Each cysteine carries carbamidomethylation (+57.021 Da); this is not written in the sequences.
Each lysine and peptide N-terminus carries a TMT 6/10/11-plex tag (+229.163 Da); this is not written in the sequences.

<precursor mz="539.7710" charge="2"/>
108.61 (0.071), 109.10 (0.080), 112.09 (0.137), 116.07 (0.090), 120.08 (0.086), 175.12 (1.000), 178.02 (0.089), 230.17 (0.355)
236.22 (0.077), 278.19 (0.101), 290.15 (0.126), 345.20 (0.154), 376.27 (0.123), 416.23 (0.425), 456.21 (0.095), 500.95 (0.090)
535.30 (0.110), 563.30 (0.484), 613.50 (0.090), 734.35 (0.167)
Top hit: DAFPEDR (prob. 99%)
Modified residues: only the fixed ones; Elemental formula: C44[13C]4H72N11[15N]O16; Explained intensity: 77%; Bonds covered: 5 of 6; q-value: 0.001; Protein: PX domain-containing protein 1 (PXDC1, Q5TGL8); Protein's organism: Homo sapiens; Precursor neutral mass: 1077.527 Da
Interpreted peaks: 112.09 = R-NH3 immonium; 120.08 = F immonium; 175.12 = y(1); 230.17 = whole tag; 290.15 = y(2); 345.20 = b(1); 416.23 = b(2); 535.30 = a(3); 563.30 = b(3); 734.35 = y(6)

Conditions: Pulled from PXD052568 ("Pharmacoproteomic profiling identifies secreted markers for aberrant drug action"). Sample origin: Homo sapiens. The sample: strain: HepaRG. The enzyme used for digestion was trypsin.